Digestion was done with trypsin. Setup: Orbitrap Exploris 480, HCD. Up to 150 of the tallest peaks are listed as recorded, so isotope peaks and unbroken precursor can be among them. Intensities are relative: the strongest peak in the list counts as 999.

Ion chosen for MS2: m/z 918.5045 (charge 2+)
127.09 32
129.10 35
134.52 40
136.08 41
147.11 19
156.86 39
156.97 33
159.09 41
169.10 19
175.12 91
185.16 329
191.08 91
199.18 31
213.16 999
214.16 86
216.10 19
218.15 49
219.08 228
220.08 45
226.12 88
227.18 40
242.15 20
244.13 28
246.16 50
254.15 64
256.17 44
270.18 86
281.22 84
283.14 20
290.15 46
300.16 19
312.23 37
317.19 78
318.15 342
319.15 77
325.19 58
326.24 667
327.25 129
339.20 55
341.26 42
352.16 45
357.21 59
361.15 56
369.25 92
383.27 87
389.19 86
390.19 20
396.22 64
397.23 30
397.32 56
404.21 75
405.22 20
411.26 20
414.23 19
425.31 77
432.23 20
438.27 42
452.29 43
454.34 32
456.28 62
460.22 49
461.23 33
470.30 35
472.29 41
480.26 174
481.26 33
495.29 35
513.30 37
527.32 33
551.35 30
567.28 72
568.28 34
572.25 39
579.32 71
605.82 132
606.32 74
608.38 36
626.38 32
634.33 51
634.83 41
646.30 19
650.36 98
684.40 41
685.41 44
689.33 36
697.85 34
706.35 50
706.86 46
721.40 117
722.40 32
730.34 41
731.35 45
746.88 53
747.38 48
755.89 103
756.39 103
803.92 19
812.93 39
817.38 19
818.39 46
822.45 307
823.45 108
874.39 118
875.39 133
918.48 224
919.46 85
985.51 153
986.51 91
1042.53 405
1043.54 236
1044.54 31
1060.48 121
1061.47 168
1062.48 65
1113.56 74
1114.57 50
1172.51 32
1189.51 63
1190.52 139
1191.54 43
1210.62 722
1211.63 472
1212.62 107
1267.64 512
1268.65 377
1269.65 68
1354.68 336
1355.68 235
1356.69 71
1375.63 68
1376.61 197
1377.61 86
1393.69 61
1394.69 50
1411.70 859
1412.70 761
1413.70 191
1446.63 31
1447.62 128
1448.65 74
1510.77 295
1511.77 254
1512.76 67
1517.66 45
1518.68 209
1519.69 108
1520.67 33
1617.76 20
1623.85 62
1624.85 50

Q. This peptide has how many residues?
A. Length: 19 residues.

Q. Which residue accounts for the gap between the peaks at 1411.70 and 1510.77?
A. It works out to 99.07, which fits valine (V) (residue mass 99.07).

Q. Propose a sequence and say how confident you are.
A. VLIVGSGPAGYTAAVYAAR, secure

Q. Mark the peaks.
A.
m/z 175.12: y1+
m/z 246.16: y2+
m/z 317.19: y3+
m/z 480.26: y4+
m/z 579.32: y5+
m/z 650.36: y6+
m/z 721.40: y7+
m/z 822.45: y8+
m/z 985.51: y9+
m/z 1042.53: y10+
m/z 1113.56: y11+
m/z 1210.62: y12+
m/z 605.82: y12++
m/z 1267.64: y13+
m/z 634.33: y13++
m/z 1354.68: y14+
m/z 1411.70: y15+
m/z 706.35: y15++
m/z 1510.77: y16+
m/z 755.89: y16++
m/z 1623.85: y17+
m/z 213.16: b2+
m/z 326.24: b3+
m/z 425.31: b4+
m/z 626.38: b7+
m/z 1393.69: y15-H2O+
m/z 746.88: y16-H2O++
m/z 803.92: y17-NH3++
m/z 551.35: b6-H2O+
m/z 608.38: b7-H2O+
m/z 185.16: a2+
m/z 397.32: a4+
m/z 169.10: internal PA
m/z 199.18: internal LI-CO
m/z 226.12: internal GPA
m/z 227.18: internal LI
m/z 242.15: internal AAV
m/z 244.13: internal VGS
m/z 270.18: internal IVG
m/z 283.14: internal GPAG
m/z 357.21: internal IVGS
m/z 383.27: internal LIVG
m/z 405.22: internal AAVY
m/z 136.08: imm Y
m/z 214.16: b2+ iso1
m/z 327.25: b3+ iso1
m/z 481.26: y4+ iso1
m/z 606.32: y12++ iso1
m/z 634.83: y13++ iso1
m/z 706.86: y15++ iso1
m/z 722.40: y7+ iso1
m/z 747.38: y16-H2O++ iso1
m/z 756.39: y16++ iso1
m/z 823.45: y8+ iso1
m/z 1043.54: y10+ iso1
m/z 1044.54: y10+ iso2
m/z 1114.57: y11+ iso1
m/z 1211.63: y12+ iso1
m/z 1212.62: y12+ iso2
m/z 1268.65: y13+ iso1
m/z 1269.65: y13+ iso2
m/z 1355.68: y14+ iso1
m/z 1356.69: y14+ iso2
m/z 1394.69: y15-H2O+ iso1
m/z 1412.70: y15+ iso1
m/z 1413.70: y15+ iso2
m/z 1511.77: y16+ iso1
m/z 1512.76: y16+ iso2
m/z 1624.85: y17+ iso1

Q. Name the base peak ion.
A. The annotation at m/z 213.16 is b2+, which stands for the first 2 residues (VL), charge 1+.

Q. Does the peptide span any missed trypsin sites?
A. No, none.